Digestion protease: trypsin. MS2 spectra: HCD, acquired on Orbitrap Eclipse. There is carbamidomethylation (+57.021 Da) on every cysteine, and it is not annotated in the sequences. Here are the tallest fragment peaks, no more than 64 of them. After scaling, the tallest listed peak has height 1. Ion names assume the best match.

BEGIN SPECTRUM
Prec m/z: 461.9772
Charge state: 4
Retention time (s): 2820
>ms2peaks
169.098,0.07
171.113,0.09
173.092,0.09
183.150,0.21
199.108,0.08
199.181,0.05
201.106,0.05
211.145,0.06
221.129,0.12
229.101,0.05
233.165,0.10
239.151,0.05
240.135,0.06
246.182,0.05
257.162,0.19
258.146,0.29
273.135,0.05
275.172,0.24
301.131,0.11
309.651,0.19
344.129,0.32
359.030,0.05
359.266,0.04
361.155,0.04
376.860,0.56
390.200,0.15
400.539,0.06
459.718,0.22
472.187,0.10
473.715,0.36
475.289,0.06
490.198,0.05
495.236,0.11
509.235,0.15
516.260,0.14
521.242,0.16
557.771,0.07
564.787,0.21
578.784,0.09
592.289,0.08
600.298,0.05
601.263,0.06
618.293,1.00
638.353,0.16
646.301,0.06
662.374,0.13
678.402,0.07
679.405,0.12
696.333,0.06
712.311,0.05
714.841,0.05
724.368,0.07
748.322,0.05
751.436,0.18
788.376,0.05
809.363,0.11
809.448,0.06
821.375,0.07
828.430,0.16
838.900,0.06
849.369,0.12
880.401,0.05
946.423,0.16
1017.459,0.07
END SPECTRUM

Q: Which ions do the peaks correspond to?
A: 275.172 y2; 390.200 y3; 521.242 y4; 618.293 y5; 309.651 y5++; 828.430 y7; 564.787 y9++; 376.860 y9+++; 714.841 y11++; 788.376 y12++; 838.900 y13++; 169.098 b2; 880.401 b7; 1017.459 b8; 509.235 b8++; 257.162 y2-H2O; 258.146 y2-NH3; 601.263 y5-NH3; 171.113 internal PT-CO; 183.150 internal PL-CO; 199.108 internal PT; 201.106 internal PM-CO; 211.145 internal PL; 229.101 internal PM; 273.135 internal YH-CO; 301.131 internal YH; 344.129 internal PMD; 472.187 internal PMDQ; 646.301 internal PTFYH; 809.363 internal PTFYHY

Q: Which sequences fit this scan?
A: APTFYHYHPLPMDQK - 99%

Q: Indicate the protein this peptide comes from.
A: Bone marrow stromal antigen 2 (Bst2, Q6WRU0), residues 2 to 16; number of other genes with the same peptide: 1.

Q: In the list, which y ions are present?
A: y2, y3, y4, y5, y7, y9, y11, y12 and y13.

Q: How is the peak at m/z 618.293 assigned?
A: Ion y5 is the peak at m/z 618.293: the last 5 residues (PMDQK), charge 1+.